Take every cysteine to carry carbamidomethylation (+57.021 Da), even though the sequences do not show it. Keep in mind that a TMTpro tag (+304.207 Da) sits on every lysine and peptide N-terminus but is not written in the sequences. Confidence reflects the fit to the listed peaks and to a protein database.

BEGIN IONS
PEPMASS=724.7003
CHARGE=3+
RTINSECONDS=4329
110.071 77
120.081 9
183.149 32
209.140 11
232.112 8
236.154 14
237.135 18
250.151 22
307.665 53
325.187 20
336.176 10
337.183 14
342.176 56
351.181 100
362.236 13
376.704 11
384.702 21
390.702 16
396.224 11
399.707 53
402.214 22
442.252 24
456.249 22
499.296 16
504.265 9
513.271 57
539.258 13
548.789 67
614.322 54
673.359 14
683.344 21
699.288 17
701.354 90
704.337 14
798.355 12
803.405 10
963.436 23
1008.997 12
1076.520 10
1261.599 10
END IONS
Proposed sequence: GHDSPINAICVNSTHVF [0.99]
Modifications: only the fixed ones
Backbone bonds with an ion: 12 of 16
Protein: Kinesin-like protein KIF21A (Kif21a, Q9QXL2)
Residues: 1622-1638
Species: Mus musculus
Order taken from the database: N12-T14, H15-F17
Assigned peaks:
402.214  y3
704.337  y6
803.405  y7
963.436  y8
1076.520  y9
1261.599  y11
362.236  b1
499.296  b2
250.151  b2++
614.322  b3
307.665  b3++
701.354  b4
351.181  b4++
399.707  b5++
456.249  b6++
513.271  b7++
548.789  b8++
683.344  b4-H2O
342.176  b4-H2O++
390.702  b5-H2O++
504.265  b7-H2O++
673.359  a4
209.140  int(HV-CO)
237.135  int(HV)
325.187  int(PIN)
396.224  int(PINA)
110.071  H immonium
120.081  F immonium

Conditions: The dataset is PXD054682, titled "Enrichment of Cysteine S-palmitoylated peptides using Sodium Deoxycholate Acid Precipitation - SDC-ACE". The study covers Acyrthosiphon pisum and Mus musculus. Sample details: material: tissue membrane protein fraction (pooled TMT mix of six tissues); tmt channels: kidney, heart, brain, liver, brown adipose tissue, white adipose tissue (2 replicates each), tissue mixture; extract: SDC-ACE enriched de-palmitoylated peptides; method: TMTpro labelling, high pH RP fractionation, Orbitrap Exploris 480, HCD; fraction: high pH fraction 04. Proteins were subjected to digestion with trypsin. Spectra were acquired by HCD fragmentation.